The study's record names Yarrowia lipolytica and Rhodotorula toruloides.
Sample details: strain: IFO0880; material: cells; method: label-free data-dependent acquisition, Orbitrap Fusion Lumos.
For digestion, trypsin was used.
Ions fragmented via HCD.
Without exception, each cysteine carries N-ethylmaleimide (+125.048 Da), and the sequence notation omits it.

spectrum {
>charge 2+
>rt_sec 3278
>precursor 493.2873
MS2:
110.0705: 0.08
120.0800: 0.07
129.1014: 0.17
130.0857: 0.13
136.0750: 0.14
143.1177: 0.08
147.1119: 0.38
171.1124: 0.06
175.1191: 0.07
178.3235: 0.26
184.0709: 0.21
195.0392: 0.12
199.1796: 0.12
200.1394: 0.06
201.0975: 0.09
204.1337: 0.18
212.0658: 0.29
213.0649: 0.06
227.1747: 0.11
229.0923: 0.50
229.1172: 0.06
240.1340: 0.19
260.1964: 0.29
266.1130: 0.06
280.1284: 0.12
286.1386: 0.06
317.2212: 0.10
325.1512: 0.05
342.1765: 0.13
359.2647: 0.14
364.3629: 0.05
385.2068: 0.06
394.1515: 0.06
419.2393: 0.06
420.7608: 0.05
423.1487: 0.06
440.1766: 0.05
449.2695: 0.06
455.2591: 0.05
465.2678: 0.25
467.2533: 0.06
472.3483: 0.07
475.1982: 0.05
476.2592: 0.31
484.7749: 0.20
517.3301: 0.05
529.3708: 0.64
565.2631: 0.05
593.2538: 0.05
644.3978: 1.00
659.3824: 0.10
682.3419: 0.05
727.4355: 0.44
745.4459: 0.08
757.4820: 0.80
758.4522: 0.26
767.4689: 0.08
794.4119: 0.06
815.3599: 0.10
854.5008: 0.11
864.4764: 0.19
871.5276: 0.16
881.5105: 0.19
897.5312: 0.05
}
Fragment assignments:
147.1119,y1
260.1964,y2
359.2647,y3
472.3483,y4
529.3708,y5
644.3978,y6
757.4820,y7
871.5276,y8
229.0923,b2
342.1765,b3
129.1014,y1-18
130.0857,y1-17
854.5008,y8-17
212.0658,b2-17
325.1512,b3-17
440.1766,b4-17
201.0975,a2
484.7749,precursor-17^2
143.1177,internal-GL-28
171.1124,internal-GL
229.1172,internal-LN[Deamidated]
286.1386,internal-LN[Deamidated]G
385.2068,internal-N[Deamidated]GLV
ID: NNLN[Deamidated]GLVLK
Reliability: 0.99
Mods: deamidation on N4
Theoretical neutral mass: 984.5604 Da
Mass error: -0.4 ppm
Matched intensity: 54%
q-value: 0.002
Observed mass: 984.560 Da
Residues the ladder does not order: none